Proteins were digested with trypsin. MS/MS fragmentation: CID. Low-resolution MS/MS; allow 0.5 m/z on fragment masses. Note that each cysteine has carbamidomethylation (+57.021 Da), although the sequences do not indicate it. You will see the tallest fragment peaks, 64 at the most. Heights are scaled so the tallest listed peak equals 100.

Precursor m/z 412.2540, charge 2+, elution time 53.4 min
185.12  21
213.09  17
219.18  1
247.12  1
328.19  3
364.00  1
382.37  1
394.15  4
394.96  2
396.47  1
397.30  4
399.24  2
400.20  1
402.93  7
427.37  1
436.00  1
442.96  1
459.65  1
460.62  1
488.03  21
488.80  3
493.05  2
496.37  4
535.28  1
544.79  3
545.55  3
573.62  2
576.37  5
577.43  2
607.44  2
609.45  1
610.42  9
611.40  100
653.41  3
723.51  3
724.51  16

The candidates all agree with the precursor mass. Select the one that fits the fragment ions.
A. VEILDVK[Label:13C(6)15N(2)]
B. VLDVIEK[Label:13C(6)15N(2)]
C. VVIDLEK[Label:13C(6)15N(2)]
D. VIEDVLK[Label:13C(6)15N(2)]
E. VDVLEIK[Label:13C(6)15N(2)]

B = VLDVIEK[Label:13C(6)15N(2)]. Count the b and y ions that match: 1 for A, 7 for B, 3 for C, 3 for D and 4 for E.

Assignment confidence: 0.98
Explained peaks:
185.12 a2
213.09 b2
328.19 b3
397.30 y3
399.24 a4
496.37 y4
611.40 y5
724.51 y6